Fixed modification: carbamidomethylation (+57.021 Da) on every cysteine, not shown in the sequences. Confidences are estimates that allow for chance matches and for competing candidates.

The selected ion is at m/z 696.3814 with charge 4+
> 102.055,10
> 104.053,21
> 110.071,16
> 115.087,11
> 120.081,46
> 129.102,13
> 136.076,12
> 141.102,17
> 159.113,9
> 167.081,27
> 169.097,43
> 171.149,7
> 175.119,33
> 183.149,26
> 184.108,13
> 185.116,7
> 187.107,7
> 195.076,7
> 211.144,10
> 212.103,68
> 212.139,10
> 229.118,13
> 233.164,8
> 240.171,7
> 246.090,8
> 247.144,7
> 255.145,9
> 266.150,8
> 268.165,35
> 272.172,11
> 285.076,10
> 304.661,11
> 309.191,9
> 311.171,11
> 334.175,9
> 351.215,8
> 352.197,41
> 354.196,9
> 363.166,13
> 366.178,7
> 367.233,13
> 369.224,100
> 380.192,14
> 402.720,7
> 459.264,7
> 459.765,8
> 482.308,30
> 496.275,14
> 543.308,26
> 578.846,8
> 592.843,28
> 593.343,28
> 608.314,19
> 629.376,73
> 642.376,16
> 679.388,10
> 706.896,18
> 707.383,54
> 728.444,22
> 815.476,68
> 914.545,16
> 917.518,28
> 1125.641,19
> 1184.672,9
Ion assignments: E immonium (102.06); M immonium (104.05); H immonium (110.07); F immonium (120.08); PA-CO internal (141.10); VS-CO internal (159.11); PA internal (169.10); y(1)+ (175.12); PI-CO internal (183.15); NP-CO internal (184.11); y(3)++ (185.12); VS internal (187.11); PI internal (211.14); NP internal (212.10); DL internal (229.12); MN internal (246.09); VF internal (247.14); y(2)-NH3+ (255.15); PAV internal (268.17); y(2)+ (272.17); b(5)++ (304.66); PNV internal (311.17); SVF internal (334.18); y(3)-H2O+ (351.22); y(3)-NH3+ (352.20); b(6)++ (354.20); DLH internal (366.18); PAVV internal (367.23); y(3)+ (369.22); b(7)++ (402.72); b(8)++ (459.26); y(4)+ (482.31); PAVVE internal (496.28); b(10)++ (543.31); b(11)++ (592.84); b(11)++ M+1 (593.34); b(5)+ (608.31); y(5)+ (629.38); b(12)++ (642.38); a(6)+ (679.39); b(13)++ (706.90); b(6)+ (707.38); y(6)+ (728.44); y(7)+ (815.48); y(8)+ (914.55); b(8)+ (917.52); y(10)+ (1125.64); b(11)+ (1184.67)
What it could be: {"NKDLHVPIPAVVEMNPNVSVFIPPR": "99%"}
Modifications: none | Formula: C127H204N34O34S | Calculated monoisotopic mass: 2781.5000 Da | Intensity explained: 87% | Bonds covered: 17 of 24

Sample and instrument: Derived from Rattus norvegicus. The study defines the protein composition of scent marks deposited by female rats and compares it with voided urine and clitoral gland extracts to identify the tissue origin of scent proteins. Samples come from Brown Norway and Wistar Han laboratory females and from wild-caught females, and were analysed by label-free quantitative proteomics. Sample details: method: nanoLC-MS/MS, data-dependent acquisition, label-free. Proteolytic enzyme: trypsin.